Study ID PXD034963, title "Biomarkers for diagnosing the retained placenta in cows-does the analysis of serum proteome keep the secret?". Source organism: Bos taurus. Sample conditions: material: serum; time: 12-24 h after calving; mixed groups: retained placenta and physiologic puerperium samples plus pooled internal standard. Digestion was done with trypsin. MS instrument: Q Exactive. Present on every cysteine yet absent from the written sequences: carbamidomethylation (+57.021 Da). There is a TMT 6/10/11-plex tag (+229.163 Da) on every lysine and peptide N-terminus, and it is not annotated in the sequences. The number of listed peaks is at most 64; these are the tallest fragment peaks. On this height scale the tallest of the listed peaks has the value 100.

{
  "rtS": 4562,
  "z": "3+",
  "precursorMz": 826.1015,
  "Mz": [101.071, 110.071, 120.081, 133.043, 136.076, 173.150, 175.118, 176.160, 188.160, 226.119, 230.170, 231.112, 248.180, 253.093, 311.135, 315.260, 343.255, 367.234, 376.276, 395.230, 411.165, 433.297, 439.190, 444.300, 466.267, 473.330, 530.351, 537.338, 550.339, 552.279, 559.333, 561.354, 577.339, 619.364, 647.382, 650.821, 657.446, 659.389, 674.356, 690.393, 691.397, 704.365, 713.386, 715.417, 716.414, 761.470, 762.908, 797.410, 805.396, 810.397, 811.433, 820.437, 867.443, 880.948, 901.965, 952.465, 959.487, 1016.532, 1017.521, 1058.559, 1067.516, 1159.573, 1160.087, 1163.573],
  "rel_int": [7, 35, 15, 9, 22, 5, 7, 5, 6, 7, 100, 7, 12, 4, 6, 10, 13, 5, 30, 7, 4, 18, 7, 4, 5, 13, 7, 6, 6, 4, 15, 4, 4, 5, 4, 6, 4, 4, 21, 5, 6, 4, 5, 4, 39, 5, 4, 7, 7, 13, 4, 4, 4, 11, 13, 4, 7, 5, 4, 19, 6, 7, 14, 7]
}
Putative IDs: {"ITDN[+0.9840]MFCAGYKPGEGK": "very strong, 99%"}
Mods: deamidation on N4
Mass error: +3.2 ppm
Bond coverage: 12 of 15
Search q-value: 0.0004
From protein: Prothrombin (F2, P00735)
Protein's organism: Bos taurus
Precursor neutral mass: 2475.283 Da
Residues the ladder does not order: C7-A8, G9-Y10, G13-E14
Annotation: {"F immonium": 120.081, "C(cam) immonium": 133.043, "Y immonium": 136.076, "cleaved tag": 230.170, "a1": 315.260, "b1": 343.255, "y1": 376.276, "y2": 433.297, "b2": 444.300, "y6^2+": 537.338, "b3": 559.333, "y4": 619.364, "y8^2+": 647.382, "b4": 674.356, "y5": 716.414, "y10^2+": 762.908, "b5": 805.396, "parent-NH3^3+": 820.437, "b11^2+": 880.948, "y12^2+": 901.965, "b6": 952.465, "y13^2+": 959.487, "y15^2+": 1067.516}